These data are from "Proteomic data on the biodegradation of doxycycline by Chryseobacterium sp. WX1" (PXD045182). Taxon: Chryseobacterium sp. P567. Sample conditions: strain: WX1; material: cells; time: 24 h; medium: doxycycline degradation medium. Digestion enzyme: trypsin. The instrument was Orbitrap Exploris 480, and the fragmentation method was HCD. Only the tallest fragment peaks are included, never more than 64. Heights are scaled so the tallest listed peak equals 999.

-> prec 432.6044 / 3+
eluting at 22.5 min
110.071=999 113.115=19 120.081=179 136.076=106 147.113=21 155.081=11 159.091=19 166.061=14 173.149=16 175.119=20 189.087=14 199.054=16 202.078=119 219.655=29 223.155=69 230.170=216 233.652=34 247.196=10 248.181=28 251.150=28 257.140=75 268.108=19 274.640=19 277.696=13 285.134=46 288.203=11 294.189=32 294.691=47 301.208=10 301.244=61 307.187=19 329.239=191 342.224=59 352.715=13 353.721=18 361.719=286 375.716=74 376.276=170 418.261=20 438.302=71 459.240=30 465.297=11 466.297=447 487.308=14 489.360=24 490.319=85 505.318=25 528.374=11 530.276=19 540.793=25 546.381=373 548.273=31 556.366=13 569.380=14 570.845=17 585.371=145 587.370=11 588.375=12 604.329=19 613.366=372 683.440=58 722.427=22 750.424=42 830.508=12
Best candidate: (+229.16)-VHFHIGK(+229.16), probability 0.90
Mods: a TMT 6/10/11-plex tag on the N-terminus and a TMT 6/10/11-plex tag on K7
Theoretical neutral mass: 1294.7916 Da
Precursor error: -0.2 ppm
Intensity explained: 75%
Cleavages seen: 5 of 6
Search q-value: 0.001
Observed mass: 1294.791 Da
Assigned peaks:
110.071=999[immonium H] 113.115=19[?] 120.081=179[immonium F] 136.076=106[?] 147.113=21[?] 155.081=11[?] 159.091=19[?] 166.061=14[?] 173.149=16[?] 175.119=20[?] 189.087=14[?] 199.054=16[?] 202.078=119[?] 219.655=29[?] 223.155=69[HI-CO internal] 230.170=216[cleaved tag] 233.652=34[b2++] 247.196=10[?] 248.181=28[?] 251.150=28[HI internal] 257.140=75[HF-CO internal] 268.108=19[?] 274.640=19[?] 277.696=13[?] 285.134=46[HF internal] 288.203=11[?] 294.189=32[?] 294.691=47[?] 301.208=10[?] 301.244=61[a1+] 307.187=19[b3++] 329.239=191[b1+] 342.224=59[y4++] 352.715=13[?] 353.721=18[?] 361.719=286[?] 375.716=74[b4++] 376.276=170[y1+] 418.261=20[?] 438.302=71[a2+] 459.240=30[?] 465.297=11[?] 466.297=447[b2+] 487.308=14[?] 489.360=24[?] 490.319=85[?] 505.318=25[?] 528.374=11[y3-H2O+] 530.276=19[?] 540.793=25[?] 546.381=373[y3+] 548.273=31[?] 556.366=13[?] 569.380=14[?] 570.845=17[?] 585.371=145[a3+] 587.370=11[?] 588.375=12[?] 604.329=19[?] 613.366=372[b3+] 683.440=58[y4+] 722.427=22[a4+] 750.424=42[b4+] 830.508=12[y5+]